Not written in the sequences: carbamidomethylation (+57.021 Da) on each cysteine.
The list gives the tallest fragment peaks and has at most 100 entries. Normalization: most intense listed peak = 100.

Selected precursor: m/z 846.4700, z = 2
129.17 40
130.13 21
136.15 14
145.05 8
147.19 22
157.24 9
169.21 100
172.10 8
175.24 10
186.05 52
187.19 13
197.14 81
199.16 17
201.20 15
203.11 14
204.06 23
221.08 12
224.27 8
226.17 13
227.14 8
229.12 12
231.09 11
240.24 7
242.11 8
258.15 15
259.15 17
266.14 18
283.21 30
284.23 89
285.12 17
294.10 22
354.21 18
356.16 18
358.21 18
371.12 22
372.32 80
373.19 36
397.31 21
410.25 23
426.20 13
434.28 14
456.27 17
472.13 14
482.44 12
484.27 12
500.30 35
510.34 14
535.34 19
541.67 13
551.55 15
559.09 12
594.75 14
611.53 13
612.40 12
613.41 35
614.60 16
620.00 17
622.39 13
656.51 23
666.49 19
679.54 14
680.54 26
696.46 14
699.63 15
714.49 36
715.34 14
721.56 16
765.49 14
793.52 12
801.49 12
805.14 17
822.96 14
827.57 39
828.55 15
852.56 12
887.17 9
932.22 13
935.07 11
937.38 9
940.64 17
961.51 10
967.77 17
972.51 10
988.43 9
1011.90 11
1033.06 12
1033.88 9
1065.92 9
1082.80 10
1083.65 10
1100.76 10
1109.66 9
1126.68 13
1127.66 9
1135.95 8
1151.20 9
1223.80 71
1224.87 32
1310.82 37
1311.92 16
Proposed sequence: GQPVSPGELLTLGAPAGK
Conf.: confident, 99%
Could also be: none close
Formula: C75H126N20O24
Calculated mass: 1690.9254 Da
Error: +0.0 ppm
Explained intensity: 41%
Source protein: AB hydrolase-1 domain-containing protein (FOXG_02468, A0A0J9UF20)
Position in protein: 275-292
Observed mass: 1690.925 Da
Order not fixed by the main ion series: G1-Q2, G13-A14, P15-A16
Identified fragments:
  169.21 b2-NH3
  372.32 y4
  1223.80 y13
  186.05 b2
  129.17 y1-H2O
  827.57 y9
  1310.82 y14
  714.49 y8
  500.30 y6
  613.41 y7
  1224.87 y13 isotope
  283.21 b3
  204.06 y2
  147.19 y1
  535.34 y11^2+
  266.14 b3-NH3
  354.21 a4 or y4-H2O
  940.64 y10
  1311.92 y14 isotope
  614.60 y7 isotope
  828.55 y9 isotope
  696.46 y8-H2O or y15-H2O^2+
  715.34 y8 isotope
  1126.68 y12
  1109.66 y12-NH3
  1127.66 y12 isotope

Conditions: Sample from Fusarium oxysporum f. sp. lycopersici 4287. Experimental condition: strain: 4287; extract: secreted proteins, 3 kDa cutoff concentrate, in-gel trypsin digest. Proteins were cut into peptides with trypsin. Instrument used: LTQ Orbitrap Elite. Fragments were measured at unit resolution, so match them within 0.5 m/z.